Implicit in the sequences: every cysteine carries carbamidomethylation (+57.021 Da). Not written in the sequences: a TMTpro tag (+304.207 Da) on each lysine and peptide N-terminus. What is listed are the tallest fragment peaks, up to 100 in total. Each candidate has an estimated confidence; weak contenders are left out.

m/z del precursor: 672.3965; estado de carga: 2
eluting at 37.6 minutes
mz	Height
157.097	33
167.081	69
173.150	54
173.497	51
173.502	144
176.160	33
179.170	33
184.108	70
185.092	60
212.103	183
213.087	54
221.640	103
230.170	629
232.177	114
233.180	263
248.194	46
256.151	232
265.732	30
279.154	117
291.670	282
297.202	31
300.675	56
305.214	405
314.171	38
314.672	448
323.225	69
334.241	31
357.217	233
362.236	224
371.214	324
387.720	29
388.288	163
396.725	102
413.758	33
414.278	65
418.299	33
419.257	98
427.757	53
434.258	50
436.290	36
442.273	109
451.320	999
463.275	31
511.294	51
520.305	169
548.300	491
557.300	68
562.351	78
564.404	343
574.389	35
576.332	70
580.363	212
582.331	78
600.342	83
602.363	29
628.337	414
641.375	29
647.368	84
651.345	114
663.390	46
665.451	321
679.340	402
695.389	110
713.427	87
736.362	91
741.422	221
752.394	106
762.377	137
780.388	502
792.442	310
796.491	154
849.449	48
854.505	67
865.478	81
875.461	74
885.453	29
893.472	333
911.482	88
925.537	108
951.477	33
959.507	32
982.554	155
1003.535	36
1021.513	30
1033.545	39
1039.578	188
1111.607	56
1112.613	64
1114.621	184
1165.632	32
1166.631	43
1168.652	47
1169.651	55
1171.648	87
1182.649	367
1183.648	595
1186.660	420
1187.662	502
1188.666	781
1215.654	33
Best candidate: GGEMTLK
Confidence: 0.99
Runners-up: none close
Mass error: +0.7 ppm | Bond coverage: 6 of 6 | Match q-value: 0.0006 | Protein match: Protein NDRG2 (Ndrg2, Q8VBU2) | Position in protein: 248-254 | Residues the ladder does not order: none
Marked peaks: y(1) +K at 451.320; y(2) +L at 564.404; y(3) +T at 665.451; y(4) +M at 796.491; y(5) +E at 925.537; y(5)^2+ at 463.275; y(6) +G at 982.554; b(1) +G at 362.236; b(2) +G at 419.257; b(3) +E at 548.300; b(4) +M at 679.340; b(5) +T at 780.388; b(6) +L at 893.472; b(5)-H2O at 762.377; b(6)-H2O at 875.461; a(1) at 334.241; a(3) at 520.305; a(4) at 651.345; a(5) at 752.394; a(6) at 865.478; prec-H2O^2+ at 663.390; cleaved tag at 305.214

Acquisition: Origin (species): Rattus norvegicus. Experimental condition: material: whole brain. Cleavage enzyme: trypsin. Fragment spectra were generated by HCD and measured on Orbitrap Fusion.